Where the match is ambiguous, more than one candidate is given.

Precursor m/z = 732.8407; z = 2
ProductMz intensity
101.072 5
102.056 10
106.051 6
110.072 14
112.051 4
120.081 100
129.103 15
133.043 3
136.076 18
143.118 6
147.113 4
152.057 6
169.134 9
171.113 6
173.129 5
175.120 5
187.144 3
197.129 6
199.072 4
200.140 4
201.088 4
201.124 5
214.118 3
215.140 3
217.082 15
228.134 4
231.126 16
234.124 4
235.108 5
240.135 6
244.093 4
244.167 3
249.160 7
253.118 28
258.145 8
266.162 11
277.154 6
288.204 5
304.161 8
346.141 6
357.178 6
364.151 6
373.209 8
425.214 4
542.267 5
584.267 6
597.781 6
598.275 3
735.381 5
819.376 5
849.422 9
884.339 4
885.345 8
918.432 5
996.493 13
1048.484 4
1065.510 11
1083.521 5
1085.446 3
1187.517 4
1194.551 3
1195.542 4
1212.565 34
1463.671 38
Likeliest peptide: KHPDASVNFSEFS
Estimated confidence: 99%
Modified residues: none
Chemical formula: C65H93N17O22
Error: -0.9 ppm
Matched intensity: 56%
Bond coverage: 7 of 12
Peptide ends: one end was not made by the enzyme
Order not shown by the fragments: K1-H2, P3-V7
Explained peaks: 120.081 (F immonium), 1212.565 (b_11), 253.118 (y_2), 217.082 (int. SE), 110.072 (H immonium), 996.493 (b_9), 1065.510 (b_10-H2O), 266.162 (b_2), 102.056 (E immonium), 849.422 (b_8), 258.145 (int. ASV), 597.781 (b_11-H2O++), 240.135 (int. ASV-H2O), 584.267 (int. PDASVN), 364.151 (y_3-H2O), 106.051 (y_1), 735.381 (b_7), 1083.521 (b_10), 235.108 (y_2-H2O), 542.267 (b_10++), 425.214 (b_8++), 199.072 (int. SE-H2O), 1195.542 (b_11-NH3), 598.275 (b_11-NH3++), 1194.551 (b_11-H2O), 214.118 (int. VN), 1085.446 (y_10-NH3)

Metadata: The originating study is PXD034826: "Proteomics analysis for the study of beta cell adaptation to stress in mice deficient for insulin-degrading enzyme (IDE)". The sample was sourced from Mus musculus. Conditions of this sample: strain: NOD; material: pancreatic islets. The protease here was trypsin. The measurements were made on timsTOF. The peak lists were processed by MaxQuant, which moves fragments of known charge to their 1+ m/z.